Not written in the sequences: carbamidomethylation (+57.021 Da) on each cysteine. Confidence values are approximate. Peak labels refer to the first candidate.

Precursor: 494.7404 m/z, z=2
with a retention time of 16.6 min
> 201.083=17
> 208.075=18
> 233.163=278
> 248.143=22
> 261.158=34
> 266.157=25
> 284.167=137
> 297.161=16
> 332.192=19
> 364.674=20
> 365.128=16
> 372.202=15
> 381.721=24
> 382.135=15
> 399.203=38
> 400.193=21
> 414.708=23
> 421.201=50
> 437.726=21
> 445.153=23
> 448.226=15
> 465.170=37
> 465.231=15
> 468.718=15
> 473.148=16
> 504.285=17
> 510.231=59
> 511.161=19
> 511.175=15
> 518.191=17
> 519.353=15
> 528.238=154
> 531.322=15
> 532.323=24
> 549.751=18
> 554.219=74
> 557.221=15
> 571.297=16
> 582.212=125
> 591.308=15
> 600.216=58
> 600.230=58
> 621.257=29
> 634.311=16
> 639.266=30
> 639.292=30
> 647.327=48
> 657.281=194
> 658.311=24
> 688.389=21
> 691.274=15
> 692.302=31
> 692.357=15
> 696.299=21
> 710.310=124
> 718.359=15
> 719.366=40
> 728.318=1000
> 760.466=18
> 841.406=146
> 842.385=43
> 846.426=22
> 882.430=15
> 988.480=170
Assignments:
ion	m/z
a2	233.16
b2	261.16
y2	284.17
b3	332.19
internal-EDH	382.14
y3	399.20
y7^2	421.20
internal-AEED	445.15
y4-H2O	510.23
internal-EEDH	511.18
y4	528.24
y5-H2O	639.27
y5	657.28
y6-H2O	710.31
y6	728.32
y7	841.41
Best match: FLAEEDHK [0.99]
Formula: C44H65N11O15 | Monoisotopic mass: 987.4662 Da | Precursor error: +0.1 ppm | Share of listed intensity explained: 62% | Backbone bonds with an ion: 6 of 7 | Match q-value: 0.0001 | Protein's organism: Caulobacter vibrioides | Observed mass: 987.466 Da

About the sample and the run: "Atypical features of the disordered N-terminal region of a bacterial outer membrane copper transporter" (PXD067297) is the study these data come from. Material from Caulobacter vibrioides NA1000 was analysed. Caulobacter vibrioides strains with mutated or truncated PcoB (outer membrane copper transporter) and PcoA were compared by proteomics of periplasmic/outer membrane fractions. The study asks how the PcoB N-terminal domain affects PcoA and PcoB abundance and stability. Experimental condition: strain: NA1000; medium: PYE. Proteins were cut into peptides with trypsin. The instrument in this experiment was timsTOF Pro.